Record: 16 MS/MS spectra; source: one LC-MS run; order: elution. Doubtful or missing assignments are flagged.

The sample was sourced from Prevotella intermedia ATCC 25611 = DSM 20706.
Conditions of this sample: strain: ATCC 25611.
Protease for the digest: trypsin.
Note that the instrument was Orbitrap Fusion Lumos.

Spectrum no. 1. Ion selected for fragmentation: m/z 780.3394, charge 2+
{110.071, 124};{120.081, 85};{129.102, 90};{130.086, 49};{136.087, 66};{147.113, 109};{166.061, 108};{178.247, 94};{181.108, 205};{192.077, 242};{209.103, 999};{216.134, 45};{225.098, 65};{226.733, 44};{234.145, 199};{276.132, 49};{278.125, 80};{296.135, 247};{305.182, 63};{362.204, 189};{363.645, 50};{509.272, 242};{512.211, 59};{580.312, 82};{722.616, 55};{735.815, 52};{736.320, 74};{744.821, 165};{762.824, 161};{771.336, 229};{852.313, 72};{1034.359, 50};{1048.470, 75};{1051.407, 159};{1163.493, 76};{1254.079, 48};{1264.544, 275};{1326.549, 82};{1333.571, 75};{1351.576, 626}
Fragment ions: 110.071: immonium H | 120.081: immonium F | 129.102: y1-H2O | 130.086: y1-NH3 | 147.113: y1 | 181.108: a2 | 209.103: b2 | 216.134: y2-H2O | 225.098: int(HS) | 234.145: y2 | 276.132: int(AFG) | 278.125: b3-H2O | 296.135: b3 | 305.182: y3 | 362.204: y4 | 509.272: y5 | 512.211: b5 | 580.312: y6 | 735.815: y14-H2O++ | 736.320: y14-H2O++ isotope | 744.821: y14++ | 771.336: precursor-H2O++ | 852.313: b8 | 1048.470: y10 | 1051.407: b10 | 1163.493: y11 | 1264.544: y12 | 1333.571: y13-H2O | 1351.576: y13
Ranked matches:
  AHSTDN[-17.0265]QDQAFGASK [55%]
  AHSTDNQ[-17.0265]DQAFGASK [15%]
  anything else [30%]
Positional isomers that this scan does not fully resolve.

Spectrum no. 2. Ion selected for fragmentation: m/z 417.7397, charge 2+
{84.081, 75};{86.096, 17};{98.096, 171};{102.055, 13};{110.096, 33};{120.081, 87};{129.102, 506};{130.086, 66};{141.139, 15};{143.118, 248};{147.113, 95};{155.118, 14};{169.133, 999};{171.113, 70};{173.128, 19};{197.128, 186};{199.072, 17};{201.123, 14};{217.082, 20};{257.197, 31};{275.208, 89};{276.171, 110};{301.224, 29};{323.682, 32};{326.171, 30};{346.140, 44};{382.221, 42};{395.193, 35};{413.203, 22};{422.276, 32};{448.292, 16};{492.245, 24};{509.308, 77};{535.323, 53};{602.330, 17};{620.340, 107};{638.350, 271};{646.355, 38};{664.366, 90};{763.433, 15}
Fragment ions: none
Ranked matches: unknown

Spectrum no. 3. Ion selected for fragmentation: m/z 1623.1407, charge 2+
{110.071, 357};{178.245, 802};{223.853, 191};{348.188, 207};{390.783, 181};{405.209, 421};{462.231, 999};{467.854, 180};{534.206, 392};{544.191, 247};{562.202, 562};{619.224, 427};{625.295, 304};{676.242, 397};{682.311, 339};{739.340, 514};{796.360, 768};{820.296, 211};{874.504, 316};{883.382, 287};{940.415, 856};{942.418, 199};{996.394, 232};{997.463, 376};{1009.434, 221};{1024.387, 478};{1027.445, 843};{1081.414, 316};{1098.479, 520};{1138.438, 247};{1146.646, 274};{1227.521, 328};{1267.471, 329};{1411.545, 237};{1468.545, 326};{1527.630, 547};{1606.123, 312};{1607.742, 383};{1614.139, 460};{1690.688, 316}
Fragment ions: none
Ranked matches: no peptide assigned

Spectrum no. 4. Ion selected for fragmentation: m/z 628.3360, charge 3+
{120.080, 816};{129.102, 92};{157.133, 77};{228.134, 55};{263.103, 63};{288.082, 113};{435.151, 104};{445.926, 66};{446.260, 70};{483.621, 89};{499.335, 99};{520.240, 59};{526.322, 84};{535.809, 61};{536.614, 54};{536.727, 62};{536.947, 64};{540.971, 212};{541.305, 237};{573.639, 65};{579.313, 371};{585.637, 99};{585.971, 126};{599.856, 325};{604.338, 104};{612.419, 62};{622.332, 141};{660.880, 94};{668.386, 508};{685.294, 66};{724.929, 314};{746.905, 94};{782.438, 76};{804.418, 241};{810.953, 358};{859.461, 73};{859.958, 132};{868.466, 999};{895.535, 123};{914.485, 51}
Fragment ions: 120.080: immonium F | 129.102: y1-H2O | 263.103: b2 | 288.082: int(N[+0.9840]GD) | 435.151: b4 | 499.335: y4 | 526.322: y9++ | 540.971: y14+++ | 541.305: y14+++ isotope | 579.313: y15+++ | 599.856: y10++ | 612.419: y5 | 622.332: precursor-H2O+++ | 668.386: y11++ | 685.294: b6 | 724.929: y12++ | 782.438: y13++ | 810.953: y14++ | 859.461: y15-H2O++ | 859.958: y15-H2O++ isotope | 868.466: y15++ | 895.535: y8
Ranked matches:
  FN[+0.9840]GDIHFRPGEIPVRK [99%]
Molecular formula: C86H131N25O23
Cleavages seen: 10 of 15
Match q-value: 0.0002

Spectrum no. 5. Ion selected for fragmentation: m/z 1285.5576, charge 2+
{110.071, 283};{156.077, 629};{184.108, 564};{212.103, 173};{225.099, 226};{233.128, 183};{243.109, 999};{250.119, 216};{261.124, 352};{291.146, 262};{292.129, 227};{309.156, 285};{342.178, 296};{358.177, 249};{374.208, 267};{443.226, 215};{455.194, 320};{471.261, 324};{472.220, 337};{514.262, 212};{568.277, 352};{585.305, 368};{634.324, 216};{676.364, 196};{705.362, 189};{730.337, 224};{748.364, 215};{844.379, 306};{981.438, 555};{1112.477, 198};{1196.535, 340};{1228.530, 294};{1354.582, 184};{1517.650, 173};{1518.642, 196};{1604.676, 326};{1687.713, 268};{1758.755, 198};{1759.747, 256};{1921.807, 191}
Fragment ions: 110.071: immonium H | 156.077: y1 | 184.108: a2 | 212.103: b2 | 225.099: y2-H2O | 233.128: int(PY-CO) | 243.109: y2 | 261.124: int(PY) | 291.146: b3-H2O | 292.129: b3-NH3 | 309.156: b3 | 342.178: y3 | 358.177: int(PPY) | 374.208: int(PYL) | 443.226: y4 | 455.194: b4-NH3 | 471.261: int(PPYL) | 472.220: b4 | 514.262: y5 | 568.277: b5-NH3 | 585.305: b5 | 634.324: int(PPYLY) | 705.362: int(PPYLYA) | 730.337: y7 | 748.364: b6 | 844.379: y8 | 981.438: y9 | 1112.477: y10 | 1196.535: y21-CH4SO++ | 1228.530: y21++ | 1354.582: y12 | 1517.650: y13 | 1518.642: y13 isotope | 1604.676: y14 | 1687.713: y15-CH4SO | 1758.755: y16-CH4SO | 1759.747: y16-CH4SO isotope | 1921.807: y17-CH4SO
Ranked matches:
  NPPYLYAM[+15.9949]SYNQMHNSEATVSH [99%]
Molecular formula: C111H160N30O37S2
Cleavages seen: 18 of 21
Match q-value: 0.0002
Cleavage: one end was not made by the enzyme

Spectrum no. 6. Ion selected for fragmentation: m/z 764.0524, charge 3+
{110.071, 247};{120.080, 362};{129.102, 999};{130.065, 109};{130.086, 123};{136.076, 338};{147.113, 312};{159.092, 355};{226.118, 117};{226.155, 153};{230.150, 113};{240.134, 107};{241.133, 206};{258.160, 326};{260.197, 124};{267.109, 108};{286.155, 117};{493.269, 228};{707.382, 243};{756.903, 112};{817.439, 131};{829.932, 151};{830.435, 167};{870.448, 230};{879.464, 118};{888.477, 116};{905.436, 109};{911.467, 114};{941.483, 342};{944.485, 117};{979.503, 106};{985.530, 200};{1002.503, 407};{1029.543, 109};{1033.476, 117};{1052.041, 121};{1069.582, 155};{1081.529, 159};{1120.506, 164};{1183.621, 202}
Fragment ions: 120.080: immonium F | 136.076: immonium Y | 159.092: immonium W | 258.160: a2 | 286.155: b2 | 707.382: y6 | 829.932: y14++ | 830.435: y14++ isotope | 870.448: y7 | 879.464: y15++ | 941.483: y8 | 1002.503: y17++ | 1052.041: y18++ | 1069.582: y9 | 1183.621: y10
Ranked matches:
  WVDMVFAEKNKAYGAYQLR isolated at M+1 [99%]
Molecular formula: C106H157N27O28S
Cleavages seen: 9 of 18
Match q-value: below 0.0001

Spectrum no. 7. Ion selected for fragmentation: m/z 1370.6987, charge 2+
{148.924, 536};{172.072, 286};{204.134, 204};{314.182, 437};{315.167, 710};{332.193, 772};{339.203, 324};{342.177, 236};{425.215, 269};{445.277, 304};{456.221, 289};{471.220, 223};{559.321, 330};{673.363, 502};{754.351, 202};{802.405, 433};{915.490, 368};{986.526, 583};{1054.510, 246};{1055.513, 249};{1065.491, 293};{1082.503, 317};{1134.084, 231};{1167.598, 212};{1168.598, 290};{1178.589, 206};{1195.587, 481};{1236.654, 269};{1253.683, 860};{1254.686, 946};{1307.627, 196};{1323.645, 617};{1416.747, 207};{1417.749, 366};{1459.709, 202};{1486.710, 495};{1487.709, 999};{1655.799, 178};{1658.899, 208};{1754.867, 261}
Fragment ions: 172.072: b2 | 204.134: y2 | 314.182: y3-H2O | 315.167: y3-NH3 | 332.193: y3 | 339.203: int(PAVA) | 342.177: int(NNI) | 445.277: y4 | 456.221: b5 | 471.220: int(IENN) | 559.321: y5 | 673.363: y6 | 802.405: y7 | 915.490: y8 | 986.526: y9 | 1168.598: y21-H2O++ | 1195.587: b22-NH3++ | 1236.654: y12-NH3 | 1253.683: y12 | 1254.686: y12 isotope | 1416.747: y13 | 1417.749: y13 isotope
Ranked matches:
  GNVNAWLTSHLQ[+0.9840]YPAVAIENNIQGK isolated at M+2 [90%]
Molecular formula: C122H188N34O38
Cleavages seen: 12 of 24

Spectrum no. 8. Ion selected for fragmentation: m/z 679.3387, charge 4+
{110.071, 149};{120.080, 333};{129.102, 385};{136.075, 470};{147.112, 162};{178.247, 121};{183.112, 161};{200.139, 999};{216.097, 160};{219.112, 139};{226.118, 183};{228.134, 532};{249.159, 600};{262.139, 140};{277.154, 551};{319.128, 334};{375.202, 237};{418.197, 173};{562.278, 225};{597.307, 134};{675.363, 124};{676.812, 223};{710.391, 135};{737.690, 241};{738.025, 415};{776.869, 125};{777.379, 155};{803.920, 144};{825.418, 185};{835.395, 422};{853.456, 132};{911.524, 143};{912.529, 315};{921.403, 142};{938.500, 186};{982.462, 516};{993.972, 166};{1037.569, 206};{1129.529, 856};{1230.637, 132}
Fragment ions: none
Ranked matches: unknown

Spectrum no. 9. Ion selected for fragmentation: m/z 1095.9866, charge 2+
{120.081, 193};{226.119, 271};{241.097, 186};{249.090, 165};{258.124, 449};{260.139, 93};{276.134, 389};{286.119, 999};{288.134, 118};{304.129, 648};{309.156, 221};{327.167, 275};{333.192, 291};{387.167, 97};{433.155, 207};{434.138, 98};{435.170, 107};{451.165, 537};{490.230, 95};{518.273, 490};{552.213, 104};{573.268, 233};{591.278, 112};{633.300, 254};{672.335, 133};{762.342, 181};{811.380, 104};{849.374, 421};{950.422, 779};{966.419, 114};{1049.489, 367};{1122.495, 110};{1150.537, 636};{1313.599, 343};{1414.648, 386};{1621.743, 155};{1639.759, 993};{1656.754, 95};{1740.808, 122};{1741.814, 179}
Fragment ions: 120.081: immonium F | 226.119: int(PQ) | 249.090: int(M[+15.9949]T) | 276.134: a2 | 286.119: b2-H2O | 304.129: b2 | 309.156: int(TPQ-H2O) | 327.167: int(TPQ) | 333.192: y2 | 387.167: b3-CH4SO | 433.155: b3-H2O | 434.138: b3-NH3 | 451.165: b3 | 490.230: int(PQTY) | 518.273: y4 | 552.213: b4 | 591.278: int(PQTYT) | 633.300: y5 | 762.342: y6 | 811.380: y14-H2O++ | 849.374: y7 | 950.422: y8 | 1049.489: y9 | 1150.537: y10 | 1313.599: y11 | 1414.648: y12 | 1621.743: y14-H2O | 1639.759: y14 | 1740.808: y15 | 1741.814: y15 isotope
Ranked matches:
  [+42.0106]-NFM[+15.9949]TPQTYTVTSEDGQWK [80%]
  anything else [20%]

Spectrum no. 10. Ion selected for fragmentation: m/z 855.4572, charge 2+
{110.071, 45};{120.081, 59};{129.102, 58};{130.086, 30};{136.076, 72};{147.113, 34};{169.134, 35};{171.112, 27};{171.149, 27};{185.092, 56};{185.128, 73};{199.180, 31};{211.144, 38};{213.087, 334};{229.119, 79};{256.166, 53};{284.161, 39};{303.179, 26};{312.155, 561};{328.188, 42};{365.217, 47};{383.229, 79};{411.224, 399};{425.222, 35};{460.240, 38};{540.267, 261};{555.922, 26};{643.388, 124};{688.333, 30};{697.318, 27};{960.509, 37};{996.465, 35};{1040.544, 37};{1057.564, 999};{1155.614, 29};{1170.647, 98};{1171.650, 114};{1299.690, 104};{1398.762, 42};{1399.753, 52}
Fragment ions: 171.112: int(LG) | 185.092: a2 | 211.144: int(IP) | 213.087: b2 | 229.119: int(VE) | 284.161: a3 | 303.179: y3 | 312.155: b3 | 328.188: int(VVE) | 383.229: a4 | 411.224: b4 | 540.267: b5 | 643.388: y6 | 960.509: y9 | 1040.544: y10-NH3 | 1057.564: y10 | 1170.647: y11 | 1171.650: y11 isotope | 1299.690: y12 | 1398.762: y13 | 1399.753: y13 isotope
Ranked matches:
  [+26.0157]-ADVVEIPTTDVQLGAR [90%]
Cleavages seen: 8 of 15
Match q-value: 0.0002

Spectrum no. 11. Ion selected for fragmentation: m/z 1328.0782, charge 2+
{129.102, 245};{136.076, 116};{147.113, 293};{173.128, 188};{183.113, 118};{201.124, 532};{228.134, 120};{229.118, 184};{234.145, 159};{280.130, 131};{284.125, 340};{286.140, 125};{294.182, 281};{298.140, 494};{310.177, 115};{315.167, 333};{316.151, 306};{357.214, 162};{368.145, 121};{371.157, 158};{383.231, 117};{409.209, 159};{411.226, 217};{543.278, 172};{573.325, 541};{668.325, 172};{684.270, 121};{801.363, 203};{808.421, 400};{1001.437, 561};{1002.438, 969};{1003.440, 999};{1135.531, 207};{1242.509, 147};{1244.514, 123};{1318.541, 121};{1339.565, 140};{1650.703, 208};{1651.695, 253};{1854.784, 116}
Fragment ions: 129.102: y1-H2O | 136.076: immonium Y | 147.113: y1 | 201.124: a2 | 229.118: b2 | 294.182: y2 | 409.209: y3 | 684.270: y5 | 1242.509: y11 | 1244.514: b21-H2O++
Ranked matches:
  IDRVKEM[+15.9949]DPFYGTGDDIC[+57.0215]DDFK isolated at M+3 [70%]
  anything else [30%]

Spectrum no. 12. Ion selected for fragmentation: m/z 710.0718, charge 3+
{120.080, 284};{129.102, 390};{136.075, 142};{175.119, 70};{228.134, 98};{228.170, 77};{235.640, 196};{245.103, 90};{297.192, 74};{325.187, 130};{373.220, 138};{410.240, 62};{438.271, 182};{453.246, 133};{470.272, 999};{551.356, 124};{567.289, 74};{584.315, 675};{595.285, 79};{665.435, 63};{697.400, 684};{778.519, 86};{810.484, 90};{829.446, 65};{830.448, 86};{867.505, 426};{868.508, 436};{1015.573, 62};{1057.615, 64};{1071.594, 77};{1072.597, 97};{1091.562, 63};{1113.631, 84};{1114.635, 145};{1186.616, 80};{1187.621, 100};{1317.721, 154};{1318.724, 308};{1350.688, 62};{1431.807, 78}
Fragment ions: none
Ranked matches: no peptide assigned

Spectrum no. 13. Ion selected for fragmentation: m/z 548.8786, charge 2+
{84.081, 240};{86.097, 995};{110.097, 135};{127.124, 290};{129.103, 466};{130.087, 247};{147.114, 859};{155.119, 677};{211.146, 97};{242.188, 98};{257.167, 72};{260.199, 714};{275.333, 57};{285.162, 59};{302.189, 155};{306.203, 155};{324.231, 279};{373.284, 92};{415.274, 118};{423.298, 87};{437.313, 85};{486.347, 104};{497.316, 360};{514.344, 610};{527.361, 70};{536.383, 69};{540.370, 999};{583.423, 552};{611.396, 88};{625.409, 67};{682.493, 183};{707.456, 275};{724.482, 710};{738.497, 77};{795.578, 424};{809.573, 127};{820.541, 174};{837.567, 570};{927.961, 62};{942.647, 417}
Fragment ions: 84.081: immonium K-NH3 | 86.097: immonium L/I | 127.124: a1 | 129.103: y1-H2O | 130.087: y1-NH3 | 147.114: y1 | 155.119: b1 | 211.146: int(PL) | 242.188: y2-H2O | 260.199: y2 | 285.162: b2-NH3 | 302.189: b2 | 306.203: b5++ | 324.231: int(PLI) | 373.284: y3 | 415.274: b3 | 423.298: int(IVPL) | 437.313: int(PLII) | 486.347: a4 | 497.316: b4-NH3 | 514.344: b4 | 540.370: precursor-NH3++ | 583.423: y5 | 611.396: b5 | 682.493: y6 | 707.456: b6-NH3 | 724.482: b6 | 795.578: y7 | 809.573: a7 | 820.541: b7-NH3 | 837.567: b7 | 942.647: y8
Ranked matches:
  [+26.0157]-KFIVPLIIK [90%]
Cleavages seen: 8 of 8
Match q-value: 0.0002

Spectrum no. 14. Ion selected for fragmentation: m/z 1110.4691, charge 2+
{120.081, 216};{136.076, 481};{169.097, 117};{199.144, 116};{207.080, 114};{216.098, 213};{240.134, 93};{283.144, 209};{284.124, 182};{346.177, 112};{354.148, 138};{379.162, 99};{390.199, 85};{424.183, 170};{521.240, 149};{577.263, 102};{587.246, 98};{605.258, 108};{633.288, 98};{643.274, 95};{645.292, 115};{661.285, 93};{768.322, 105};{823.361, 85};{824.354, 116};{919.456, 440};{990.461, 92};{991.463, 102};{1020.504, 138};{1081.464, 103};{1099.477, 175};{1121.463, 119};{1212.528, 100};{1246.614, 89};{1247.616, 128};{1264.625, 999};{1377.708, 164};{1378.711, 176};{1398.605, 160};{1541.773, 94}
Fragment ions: 120.081: immonium F | 136.076: immonium Y | 207.080: y2 | 240.134: b2-H2O | 284.124: int(PAD) | 354.148: y3 | 605.258: int(PADGTY) | 1081.464: b9-H2O | 1099.477: b9 | 1121.463: y10
Ranked matches:
  EKFEDMFTAPADGTYYFGM [60%]
  anything else [40%]

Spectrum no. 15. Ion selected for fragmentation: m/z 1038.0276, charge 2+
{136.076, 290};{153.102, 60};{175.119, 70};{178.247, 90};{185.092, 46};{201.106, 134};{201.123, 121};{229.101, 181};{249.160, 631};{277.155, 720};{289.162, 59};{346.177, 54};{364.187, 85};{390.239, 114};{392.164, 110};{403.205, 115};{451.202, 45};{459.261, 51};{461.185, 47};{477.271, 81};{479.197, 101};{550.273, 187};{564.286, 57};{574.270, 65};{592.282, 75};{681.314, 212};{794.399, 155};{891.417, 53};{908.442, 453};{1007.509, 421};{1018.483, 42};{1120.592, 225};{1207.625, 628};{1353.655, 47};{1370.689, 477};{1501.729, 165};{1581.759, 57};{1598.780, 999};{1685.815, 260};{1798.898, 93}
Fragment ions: 136.076: immonium Y | 175.119: y1 | 185.092: int(SP) | 201.106: int(PM-CO) | 201.123: int(LS) | 229.101: int(PM) | 249.160: a2 | 277.155: b2 | 289.162: y2 | 346.177: int(YLS-H2O) | 364.187: int(YLS) | 390.239: b3 | 392.164: int(PMY) | 403.205: y3 | 459.261: b4-H2O | 477.271: b4 | 479.197: int(SPMY) | 550.273: y4 | 592.282: int(PMYSL) | 681.314: y5 | 794.399: y6 | 891.417: y7-NH3 | 908.442: y7 | 1007.509: y8 | 1120.592: y9 | 1207.625: y10 | 1353.655: y11-NH3 | 1370.689: y11 | 1501.729: y12 | 1581.759: y13-NH3 | 1598.780: y13 | 1685.815: y14 | 1798.898: y15
Ranked matches:
  LYLSPMYSLVNLMFNNR [99%]
Molecular formula: C95H147N23O25S2
Cleavages seen: 15 of 16
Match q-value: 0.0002
Cleavage: one end was not made by the enzyme

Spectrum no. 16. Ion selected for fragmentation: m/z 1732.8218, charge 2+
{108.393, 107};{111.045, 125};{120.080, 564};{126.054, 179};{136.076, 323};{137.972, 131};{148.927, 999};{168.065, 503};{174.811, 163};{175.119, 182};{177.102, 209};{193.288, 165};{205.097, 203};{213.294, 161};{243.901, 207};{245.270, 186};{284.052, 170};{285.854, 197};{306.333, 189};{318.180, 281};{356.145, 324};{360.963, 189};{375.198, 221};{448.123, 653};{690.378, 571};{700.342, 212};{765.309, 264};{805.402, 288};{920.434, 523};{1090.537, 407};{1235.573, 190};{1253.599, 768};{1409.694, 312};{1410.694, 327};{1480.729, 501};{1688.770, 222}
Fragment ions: 120.080: immonium F | 136.076: immonium Y | 175.119: y1 | 177.102: a2 | 205.097: b2 | 318.180: b3 | 356.145: int(PEE) | 375.198: y3 | 690.378: y6 | 765.309: int(PEEFFD) | 805.402: y7 | 920.434: y8 | 1090.537: y10 | 1253.599: y11 | 1409.694: y13 | 1410.694: y13 isotope | 1480.729: y14
Ranked matches:
  GFLIDYYTPEEFFDFVAGVYGIDDTTLAER isolated at M+1 [90%]
Molecular formula: C163H227N33O51
Cleavages seen: 11 of 29
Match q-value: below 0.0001